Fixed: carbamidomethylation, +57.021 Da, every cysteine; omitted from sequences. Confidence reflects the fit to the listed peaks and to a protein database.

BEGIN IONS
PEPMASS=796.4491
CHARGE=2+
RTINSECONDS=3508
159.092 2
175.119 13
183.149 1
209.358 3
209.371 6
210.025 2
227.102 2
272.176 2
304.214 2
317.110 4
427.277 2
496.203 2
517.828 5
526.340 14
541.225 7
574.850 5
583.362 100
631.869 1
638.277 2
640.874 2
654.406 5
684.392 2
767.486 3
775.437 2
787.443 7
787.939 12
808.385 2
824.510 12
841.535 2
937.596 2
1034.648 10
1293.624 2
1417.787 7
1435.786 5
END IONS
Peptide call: (pyro)-QISDNPLGLNLLRR - 99%
Modified residues: cyclisation to pyroglutamate on the N-terminus; Calculated monoisotopic mass: 1590.8842 Da; Precursor mass error: -0.3 ppm; Backbone bonds with an ion: 8 of 13; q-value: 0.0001; Protein: Slr0209 protein (slr0209, Q55782); Position in protein: 182-195; Observed mass: 1590.884 Da; Order not fixed by the main ion series: Q1-I2, L9-R13
Peak annotations:
175.12  y1
317.11  int(SDN)
427.28  y3-NH3
517.83  y9-NH3++
526.34  y9++
541.23  b5
574.85  y10-NH3++
583.36  y10++
631.87  y11-H2O++
638.28  b6
640.87  y11++
654.41  y5-NH3
684.39  y12++
767.49  y6-NH3
787.44  precursor-H2O++
787.94  precursor-NH3++
808.39  b8
824.51  y7-NH3
841.54  y7
937.60  y8-NH3
1034.65  y9-NH3
1417.79  b13

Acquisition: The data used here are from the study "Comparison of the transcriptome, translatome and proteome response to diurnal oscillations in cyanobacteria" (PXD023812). The sample was obtained from Synechocystis sp. PCC 6803 substr. GT-I. The sample: strain: PCC 6803 substrain GT-I; material: cells; medium: BG-11; setting: turbidostat photobioreactor, artificial day-night light regime, 7% CO2. Peptides were generated by digestion with trypsin. The instrument in this experiment was Q Exactive HF; ions were fragmented by HCD.